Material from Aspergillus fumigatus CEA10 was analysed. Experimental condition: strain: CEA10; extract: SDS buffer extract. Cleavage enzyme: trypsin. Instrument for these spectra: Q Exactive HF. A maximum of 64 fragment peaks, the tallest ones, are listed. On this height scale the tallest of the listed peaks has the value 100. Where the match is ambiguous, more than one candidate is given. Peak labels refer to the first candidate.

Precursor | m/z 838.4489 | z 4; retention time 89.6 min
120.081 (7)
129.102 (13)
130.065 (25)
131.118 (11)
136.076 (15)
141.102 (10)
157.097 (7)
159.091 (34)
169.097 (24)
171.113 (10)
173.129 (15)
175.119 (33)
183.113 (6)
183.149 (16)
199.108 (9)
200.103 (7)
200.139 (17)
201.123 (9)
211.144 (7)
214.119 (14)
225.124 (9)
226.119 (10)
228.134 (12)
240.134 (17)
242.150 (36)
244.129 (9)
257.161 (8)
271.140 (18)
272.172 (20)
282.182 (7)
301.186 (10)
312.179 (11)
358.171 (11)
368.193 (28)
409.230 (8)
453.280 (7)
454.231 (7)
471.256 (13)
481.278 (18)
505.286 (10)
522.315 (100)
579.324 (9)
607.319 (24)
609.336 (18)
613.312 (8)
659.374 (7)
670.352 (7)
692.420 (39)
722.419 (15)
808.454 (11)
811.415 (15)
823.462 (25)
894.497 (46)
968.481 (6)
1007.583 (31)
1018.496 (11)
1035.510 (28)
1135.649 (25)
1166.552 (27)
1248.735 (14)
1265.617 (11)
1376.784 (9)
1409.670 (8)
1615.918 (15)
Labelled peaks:
y1: 175.119
y2: 312.179
y4: 522.315
y6: 692.420
y7: 823.462
y8: 894.497
y9: 1007.583
y10: 1135.649
y11: 1248.735
y12: 1376.784
y15: 1615.918
y15(2+): 808.454
b2: 242.150
b5: 607.319
b9: 1035.510
b10: 1166.552
b11: 1265.617
b13: 1409.670
y4-NH3: 505.286
b2-NH3: 225.124
a5: 579.324
internal-GV-CO: 129.102
internal-PA-CO: 141.102
internal-GV: 157.097
internal-PA: 169.097
internal-GI: 171.113
internal-LP-CO: 183.149
internal-PT: 199.108
internal-AQ: 200.103
internal-QV-CO: 200.139
internal-LP: 211.144
internal-VN: 214.119
internal-VSG-H2O: 226.119
internal-QV: 228.134
internal-PAA: 240.134
internal-VSG: 244.129
internal-GVN: 271.140
internal-LPA: 282.182
internal-SGVN: 358.171
internal-PAAQ: 368.193
internal-PAAQL: 481.278
internal-PAAQLQ: 609.336
ID: LQVEHPTTEMVSGVNLPAAQLQIAMGIPLHR
Probability correct: 99%
PTMs: none; Intensity explained: 75%; Cleavages seen: 17 of 30; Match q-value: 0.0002; Precursor neutral mass: 3349.766 Da; Order not shown by the fragments: L1-Q2, V3-H5, P6-E9, S12-G13, V14-L16, P17-A19, G26-I27, P28-L29